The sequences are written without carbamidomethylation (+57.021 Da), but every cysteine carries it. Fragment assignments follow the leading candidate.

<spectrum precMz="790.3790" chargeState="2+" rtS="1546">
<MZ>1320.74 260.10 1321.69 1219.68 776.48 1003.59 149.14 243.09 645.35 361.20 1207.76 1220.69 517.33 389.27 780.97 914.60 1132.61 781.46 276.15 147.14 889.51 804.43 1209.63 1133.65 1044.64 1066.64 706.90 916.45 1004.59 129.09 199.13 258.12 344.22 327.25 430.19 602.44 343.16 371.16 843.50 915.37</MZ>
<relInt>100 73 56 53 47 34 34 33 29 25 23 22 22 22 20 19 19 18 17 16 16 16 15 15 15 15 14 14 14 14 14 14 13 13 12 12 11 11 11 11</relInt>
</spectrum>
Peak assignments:
m/z 147.14: y1
m/z 276.15: y2
m/z 389.27: y3
m/z 517.33: y4
m/z 645.35: y5
m/z 776.48: y6
m/z 889.51: y7
m/z 1003.59: y8
m/z 1132.61: y9
m/z 1219.68: y10
m/z 1320.74: y11
m/z 260.10: b2
m/z 361.20: b3
m/z 804.43: b7
m/z 129.09: y1-H2O
m/z 258.12: y2-H2O
m/z 243.09: b2-NH3
m/z 343.16: b3-H2O
m/z 344.22: b3-NH3
m/z 430.19: b4-H2O
m/z 781.46: p-H2O 2+
m/z 1004.59: y8 iso1
m/z 1133.65: y9 iso1
m/z 1220.69: y10 iso1
m/z 1321.69: y11 iso1
Sequences that fit: {"MQTSENLMQQIEK": "99%"}
Chemical formula: C64H110N18O24S2
Explained intensity: 75%
Bonds covered: 11 of 12
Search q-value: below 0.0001
From protein: Signal recognition particle receptor FtsY (ftsY, A9A593)
Residues: 199-211
Organism: Nitrosopumilus maritimus
Neutral mass: 1578.743 Da

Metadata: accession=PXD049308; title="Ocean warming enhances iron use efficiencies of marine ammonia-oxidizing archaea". Taxon: Nitrosopumilus maritimus SCM1. Experimental condition: strain: SCM1; material: whole cells; medium: trace metal clean medium with 1 mM ammonia. The proteins were cleaved with trypsin. Data acquired on Orbitrap Fusion. MS2 resolution: low (0.5 m/z tolerance).